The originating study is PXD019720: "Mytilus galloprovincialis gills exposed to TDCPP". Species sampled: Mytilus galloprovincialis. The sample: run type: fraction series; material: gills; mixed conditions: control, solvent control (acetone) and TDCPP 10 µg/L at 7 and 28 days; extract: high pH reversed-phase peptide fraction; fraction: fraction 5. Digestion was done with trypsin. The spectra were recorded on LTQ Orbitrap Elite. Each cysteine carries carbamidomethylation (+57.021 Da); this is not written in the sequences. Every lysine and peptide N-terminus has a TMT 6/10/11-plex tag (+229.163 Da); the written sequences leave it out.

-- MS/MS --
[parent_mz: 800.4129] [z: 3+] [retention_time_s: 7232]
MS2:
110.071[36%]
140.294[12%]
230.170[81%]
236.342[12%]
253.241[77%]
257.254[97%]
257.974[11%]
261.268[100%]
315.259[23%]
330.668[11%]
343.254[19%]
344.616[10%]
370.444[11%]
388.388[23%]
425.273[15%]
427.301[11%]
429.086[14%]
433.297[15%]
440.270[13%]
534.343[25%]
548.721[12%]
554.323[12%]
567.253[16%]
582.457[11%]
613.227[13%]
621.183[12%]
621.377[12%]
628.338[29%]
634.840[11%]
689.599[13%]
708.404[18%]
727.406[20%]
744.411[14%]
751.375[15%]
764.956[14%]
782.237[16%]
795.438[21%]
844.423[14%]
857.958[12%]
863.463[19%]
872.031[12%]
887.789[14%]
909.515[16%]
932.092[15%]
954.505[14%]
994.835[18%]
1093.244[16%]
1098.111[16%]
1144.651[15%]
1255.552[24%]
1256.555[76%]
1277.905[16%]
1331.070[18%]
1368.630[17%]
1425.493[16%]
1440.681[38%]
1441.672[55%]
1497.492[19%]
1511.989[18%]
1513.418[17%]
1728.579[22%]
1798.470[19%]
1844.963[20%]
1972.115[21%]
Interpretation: FNHVVTDIGNDYSSSTGK (prob. 0.90)
Mods: only the fixed ones; Formula: C99[13C]8H165N25[15N]2O35; Error: -0.1 ppm; Bonds covered: 7 of 17; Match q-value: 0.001; Organism: Mytilus galloprovincialis; Neutral mass: 2398.217 Da; Order not fixed by the main ion series: F1-H3, V5-Y12, G17-K18
Peaks accounted for:
433.297: y2
534.343: y3
621.377: y4
708.404: y5
795.438: y6
628.338: b3
727.406: b4
909.515: b6-H2O
110.071: imm H
230.170: cleaved tag